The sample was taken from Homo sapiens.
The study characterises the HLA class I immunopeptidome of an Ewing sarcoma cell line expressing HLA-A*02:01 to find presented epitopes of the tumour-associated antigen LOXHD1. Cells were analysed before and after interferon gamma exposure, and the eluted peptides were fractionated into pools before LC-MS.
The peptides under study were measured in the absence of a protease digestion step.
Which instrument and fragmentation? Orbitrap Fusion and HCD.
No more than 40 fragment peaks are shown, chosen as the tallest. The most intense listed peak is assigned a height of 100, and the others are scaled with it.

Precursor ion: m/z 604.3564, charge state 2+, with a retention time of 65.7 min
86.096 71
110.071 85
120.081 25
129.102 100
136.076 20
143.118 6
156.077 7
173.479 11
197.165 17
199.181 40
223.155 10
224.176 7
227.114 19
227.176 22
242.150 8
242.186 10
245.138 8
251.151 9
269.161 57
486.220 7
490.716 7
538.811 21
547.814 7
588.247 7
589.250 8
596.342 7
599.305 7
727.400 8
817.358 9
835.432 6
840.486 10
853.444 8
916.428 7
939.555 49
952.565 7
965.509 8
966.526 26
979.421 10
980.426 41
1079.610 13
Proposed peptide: KLLQEDLVHI, 99%
Molecular formula: C55H94N14O16 | Calculated mass: 1206.6972 Da | Intensity explained: 58% | From protein: Pleckstrin homology domain-containing family A member 7 (PLEKHA7, Q6IQ23) | Position in protein: 751-760 | Species: Homo sapiens | Precursor neutral mass: 1206.698 Da | Residues whose order the peaks leave open: Q4-E5
Annotation: imm. L/I 86.096; imm. H 110.071; int LL-CO 199.181; b2-H2O 224.176; int LL 227.176; int LQ 242.150; b2 242.186; y2-H2O 251.151; y2 269.161; int LQED 486.220; b9 2+ 538.811; y5 596.342; b6 727.400; y7-H2O 835.432; b7 840.486; y7 853.444; b8 939.555; y8 966.526; y9 1079.610